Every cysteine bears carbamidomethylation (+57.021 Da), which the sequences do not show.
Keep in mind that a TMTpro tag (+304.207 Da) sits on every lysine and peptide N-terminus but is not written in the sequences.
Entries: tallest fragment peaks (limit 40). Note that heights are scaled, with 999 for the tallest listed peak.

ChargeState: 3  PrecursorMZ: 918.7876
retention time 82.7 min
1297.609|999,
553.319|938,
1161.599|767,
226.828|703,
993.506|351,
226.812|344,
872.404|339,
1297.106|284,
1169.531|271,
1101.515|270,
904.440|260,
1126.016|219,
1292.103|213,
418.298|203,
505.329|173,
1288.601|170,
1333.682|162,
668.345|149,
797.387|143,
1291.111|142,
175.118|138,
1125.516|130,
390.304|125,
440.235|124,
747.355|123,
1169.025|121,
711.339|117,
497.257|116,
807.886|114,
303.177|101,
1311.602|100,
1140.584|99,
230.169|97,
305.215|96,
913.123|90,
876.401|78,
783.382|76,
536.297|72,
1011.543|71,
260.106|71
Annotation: nothing assigned
Best match: no peptide assigned
Neutral mass: 2753.341 Da

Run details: The enzyme used for digestion was trypsin. Mass spectrometer used: Orbitrap Fusion Lumos.